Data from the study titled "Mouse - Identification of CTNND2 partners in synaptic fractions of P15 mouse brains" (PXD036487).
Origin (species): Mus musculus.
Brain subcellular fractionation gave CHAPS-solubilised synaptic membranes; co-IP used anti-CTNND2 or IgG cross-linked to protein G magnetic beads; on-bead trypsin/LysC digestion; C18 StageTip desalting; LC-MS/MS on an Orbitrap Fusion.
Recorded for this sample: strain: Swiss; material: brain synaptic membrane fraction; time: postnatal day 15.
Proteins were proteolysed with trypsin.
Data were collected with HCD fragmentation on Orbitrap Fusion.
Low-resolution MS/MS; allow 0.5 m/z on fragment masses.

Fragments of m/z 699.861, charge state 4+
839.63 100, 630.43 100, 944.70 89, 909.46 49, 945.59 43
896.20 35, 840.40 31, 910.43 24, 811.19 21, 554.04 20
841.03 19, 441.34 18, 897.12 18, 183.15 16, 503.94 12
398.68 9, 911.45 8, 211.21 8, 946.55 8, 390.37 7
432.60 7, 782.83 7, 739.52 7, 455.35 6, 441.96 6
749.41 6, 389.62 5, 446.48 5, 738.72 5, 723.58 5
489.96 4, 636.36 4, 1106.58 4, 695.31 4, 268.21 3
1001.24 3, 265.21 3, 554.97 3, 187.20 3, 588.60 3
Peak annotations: y15^2+ (811.19) | y16^2+ (839.63) | y17^2+ (896.20) | y18^2+ (944.70) | y18^3+ (630.43) | y19^2+ (1001.24) | b2 (187.20) | b9^2+ (398.68) | b10 (909.46) | b10^2+ (455.35) | b11^2+ (503.94) | y16-H2O^3+ (554.04) | b10 iso1 (910.43)
Interpretation: ADAGRGNGPLPLGGSGLMEEMSALLARR
Chance of being right: 0.90
Alternative assignments: nothing close
Molecular formula: C116H198N38O38S2 | Calculated monoisotopic mass: 2795.4171 Da | Share of listed intensity explained: 65% | From protein: Protein enabled homolog (Enah, Q03173) | Location: 660-687 | Species: Mus musculus | Order taken from the database: A1-D2, A3-P9, G14-R28